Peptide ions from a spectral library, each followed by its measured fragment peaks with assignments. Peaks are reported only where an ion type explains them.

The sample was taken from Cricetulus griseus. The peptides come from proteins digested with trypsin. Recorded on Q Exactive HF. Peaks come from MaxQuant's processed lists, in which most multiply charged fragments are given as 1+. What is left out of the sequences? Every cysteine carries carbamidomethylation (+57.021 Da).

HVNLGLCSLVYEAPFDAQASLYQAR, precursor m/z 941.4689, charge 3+
* 175.12 -> 17 = y1,
* 246.16 -> 6 = y2,
* 360.15 -> 24 = int. PFD,
* 374.21 -> 9 = y3,
* 431.19 -> 12 = int. APFD,
* 521.28 -> 8 = b5,
* 537.28 -> 24 = y4,
* 559.25 -> 8 = int. PFDAQ,
* 634.37 -> 19 = b6,
* 650.36 -> 13 = y5,
* 737.40 -> 34 = y6,
* 777.39 -> 7 = b14^2,
* 794.40 -> 6 = b7,
* 808.43 -> 37 = y7,
* 863.42 -> 20 = b8-18,
* 881.43 -> 19 = b8,
* 936.49 -> 22 = y8,
* 976.50 -> 31 = b9-18,
* 994.51 -> 34 = b9,
* 1007.53 -> 36 = y9,
* 1093.58 -> 46 = b10,
* 1122.55 -> 25 = y10,
* 1269.63 -> 10 = y11,
* 1348.66 -> 6 = y12-18,
* 1366.67 -> 100 = y12,
* 1437.71 -> 18 = y13,
* 1456.73 -> 17 = b13
Reliability: high

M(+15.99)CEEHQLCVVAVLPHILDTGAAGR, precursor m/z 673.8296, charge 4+
* 171.11 -> 8 = int. VA,
* 175.12 -> 5 = y1,
* 185.16 -> 12 = int. VL-28,
* 207.12 -> 6 = int. PH-28,
* 213.16 -> 5 = int. VL,
* 223.16 -> 4 = int. HI-28,
* 235.12 -> 27 = int. PH,
* 251.15 -> 5 = int. HI,
* 270.18 -> 13 = int. VVA,
* 308.07 -> 3 = b2,
* 348.20 -> 7 = int. LPH,
* 431.24 -> 4 = y5,
* 532.28 -> 36 = y6,
* 639.21 -> 3 = b5-64,
* 647.31 -> 14 = y7,
* 703.22 -> 7 = b5,
* 760.39 -> 42 = y8,
* 767.28 -> 8 = b6-64,
* 831.27 -> 23 = b6,
* 873.48 -> 38 = y9,
* 880.36 -> 5 = b7-64,
* 916.37 -> 4 = a7,
* 944.36 -> 17 = b7,
* 1010.54 -> 27 = y10,
* 1076.40 -> 6 = a8,
* 1089.58 -> 6 = y11-18,
* 1104.39 -> 14 = b8,
* 1107.59 -> 100 = y11,
* 1203.45 -> 9 = b9,
* 1220.67 -> 6 = y12,
* 1390.77 -> 5 = y14,
* 1489.84 -> 4 = y15
Reliability: high

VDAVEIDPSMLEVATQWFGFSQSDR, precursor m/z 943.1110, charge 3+
* 159.09 -> 24 = imm W,
* 171.11 -> 11 = int. AV,
* 175.12 -> 41 = y1,
* 185.09 -> 9 = int. PS,
* 213.09 -> 9 = int. DP,
* 215.10 -> 36 = b2,
* 229.12 -> 9 = int. VE,
* 230.11 -> 9 = int. TQ,
* 243.13 -> 11 = int. EI,
* 286.14 -> 53 = b3,
* 377.18 -> 16 = y3,
* 415.18 -> 19 = int. DAVE,
* 429.21 -> 8 = int. PSML,
* 514.25 -> 13 = b5,
* 558.26 -> 20 = int. PSMLE,
* 592.27 -> 41 = y5,
* 627.33 -> 16 = b6,
* 657.33 -> 17 = int. PSMLEV,
* 739.33 -> 18 = y6,
* 796.36 -> 100 = y7,
* 1129.50 -> 79 = y9,
* 1358.61 -> 22 = y11
Reliability: high

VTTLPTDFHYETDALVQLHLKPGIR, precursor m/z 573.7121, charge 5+
* 171.11 -> 10 = int. GI,
* 173.13 -> 31 = a2,
* 175.12 -> 15 = y1,
* 183.11 -> 15 = b2-18,
* 187.14 -> 55 = int. TL-28,
* 197.13 -> 7 = int. TL-18,
* 201.12 -> 21 = b2,
* 215.14 -> 10 = int. TL,
* 223.16 -> 6 = int. LH-28,
* 228.13 -> 10 = int. VQ,
* 251.15 -> 16 = int. LH,
* 284.16 -> 33 = b3-18,
* 314.13 -> 11 = int. PTD,
* 397.24 -> 6 = b4-18,
* 425.25 -> 8 = y4-17,
* 442.28 -> 75 = y4,
* 570.37 -> 55 = y5,
* 598.26 -> 25 = int. PTDFH,
* 664.03 -> 8 = y17^3,
* 683.46 -> 60 = y6,
* 761.33 -> 8 = int. PTDFHY,
* 820.51 -> 100 = y7,
* 933.60 -> 42 = y8,
* 1061.66 -> 43 = y9,
* 1160.72 -> 71 = y10,
* 1273.81 -> 22 = y11,
* 1344.85 -> 25 = y12,
* 1459.87 -> 13 = y13,
* 1560.92 -> 30 = y14,
* 1671.95 -> 7 = y15-18,
* 1689.97 -> 28 = y15,
* 1853.02 -> 36 = y16,
* 1990.08 -> 11 = y17,
* 2137.15 -> 15 = y18,
* 2353.22 -> 18 = y20,
* 2450.29 -> 31 = y21
Reliability: high

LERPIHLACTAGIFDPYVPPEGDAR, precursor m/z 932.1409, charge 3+
* 175.12 -> 7 = y1,
* 215.14 -> 3 = a2,
* 233.13 -> 8 = int. PY-28,
* 246.16 -> 30 = y2,
* 261.12 -> 13 = int. PY,
* 322.65 -> 3 = y6^2,
* 360.19 -> 3 = int. PYV,
* 399.23 -> 4 = b3,
* 418.20 -> 6 = y4,
* 496.21 -> 4 = int. PPEGD,
* 596.31 -> 4 = b10^2,
* 609.37 -> 3 = b5,
* 644.30 -> 8 = y6,
* 723.34 -> 4 = y7-18,
* 741.35 -> 100 = y7,
* 746.43 -> 21 = b6,
* 831.51 -> 3 = a7,
* 840.42 -> 11 = y8,
* 859.51 -> 16 = b7,
* 1003.48 -> 3 = y9,
* 1090.58 -> 7 = b9,
* 1100.54 -> 78 = y10,
* 1215.56 -> 4 = y11,
* 1262.66 -> 10 = b11,
* 1301.67 -> 9 = b12-18,
* 1319.69 -> 50 = b12,
* 1362.64 -> 4 = y12,
* 1404.77 -> 7 = a13,
* 1432.77 -> 11 = b13,
* 1579.84 -> 4 = b14,
* 1694.87 -> 35 = b15,
* 1954.98 -> 5 = b17
Reliability: high